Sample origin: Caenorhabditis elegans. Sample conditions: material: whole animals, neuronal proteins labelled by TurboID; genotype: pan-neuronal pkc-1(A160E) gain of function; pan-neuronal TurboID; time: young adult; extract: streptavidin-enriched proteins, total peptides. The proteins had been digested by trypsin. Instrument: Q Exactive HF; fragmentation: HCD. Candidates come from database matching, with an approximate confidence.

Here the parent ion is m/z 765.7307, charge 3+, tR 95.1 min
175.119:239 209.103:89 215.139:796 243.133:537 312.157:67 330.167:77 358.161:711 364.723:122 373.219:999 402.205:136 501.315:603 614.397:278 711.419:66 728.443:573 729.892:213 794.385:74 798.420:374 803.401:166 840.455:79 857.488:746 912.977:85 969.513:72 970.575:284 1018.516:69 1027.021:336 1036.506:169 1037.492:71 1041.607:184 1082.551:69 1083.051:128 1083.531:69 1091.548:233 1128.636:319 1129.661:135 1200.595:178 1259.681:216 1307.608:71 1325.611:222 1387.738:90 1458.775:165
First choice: IEDLTQHAQMSAIENLKPTR (prob. 99%)
Mods: none; Formula: C97H163N29O33S; Share of listed intensity explained: 91%; Bonds covered: 17 of 19; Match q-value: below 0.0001; Protein match: Nascent polypeptide-associated complex subunit alpha (icd-2, Q86S66); Precursor neutral mass: 2294.170 Da; Residues whose order the peaks leave open: T5-Q6, P18-T19
Ion assignments:
175.12 y(1)
209.10 internal HA
215.14 a(2)
243.13 b(2)
330.17 a(3)
358.16 b(3)
364.72 y(6)^2
373.22 y(3)
501.32 y(4)
614.40 y(5)
711.42 y(6)-NH3
728.44 y(6)
729.89 y(13)^2
798.42 y(14)^2
840.46 y(7)-NH3
857.49 y(7)
912.98 y(16)^2
969.51 y(17)^2
970.58 y(8)
1018.52 y(18)-NH3^2
1027.02 y(18)^2
1036.51 b(9)
1041.61 y(9)
1082.55 y(19)-H2O^2
1083.05 y(19)-NH3^2
1091.55 y(19)^2
1128.64 y(10)
1259.68 y(11)
1307.61 b(12)-H2O
1325.61 b(12)
1387.74 y(12)
1458.78 y(13)